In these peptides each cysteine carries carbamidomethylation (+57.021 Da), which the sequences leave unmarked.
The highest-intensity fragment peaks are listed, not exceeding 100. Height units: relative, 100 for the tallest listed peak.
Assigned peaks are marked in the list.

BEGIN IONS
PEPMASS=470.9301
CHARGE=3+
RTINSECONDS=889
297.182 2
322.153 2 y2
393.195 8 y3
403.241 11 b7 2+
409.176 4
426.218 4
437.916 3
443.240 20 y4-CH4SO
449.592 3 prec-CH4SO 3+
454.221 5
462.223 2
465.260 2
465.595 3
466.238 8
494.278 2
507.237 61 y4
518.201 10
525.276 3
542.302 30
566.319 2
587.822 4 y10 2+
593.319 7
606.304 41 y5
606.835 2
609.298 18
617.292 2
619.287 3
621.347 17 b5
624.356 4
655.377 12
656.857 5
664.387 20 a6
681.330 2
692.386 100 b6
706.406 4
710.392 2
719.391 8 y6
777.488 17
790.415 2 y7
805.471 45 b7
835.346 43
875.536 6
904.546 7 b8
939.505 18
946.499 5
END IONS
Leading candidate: VHRDLAIVNAM(+15.99)R
Conf.: 0.99
PTMs: oxidation on M11; Elemental formula: C59H103N21O17S; Calculated mass: 1409.7562 Da; Precursor error: +8.7 ppm; Explained intensity: 60%; Cleavages seen: 7 of 11; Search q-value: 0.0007; Order not shown by the fragments: V1-H2, R3-L5, M11-R12

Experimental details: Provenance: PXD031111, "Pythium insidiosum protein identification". The analysed material came from Pythium sp. PV So7. Experimental condition: strain: Pi-S; material: cell-free culture filtrate; medium: Sabouraud dextrose broth; time: 7 days; treatment: 25 °C (ambient temperature). The protease here was trypsin. Spectra from Bruker Daltonics micrOTOF series.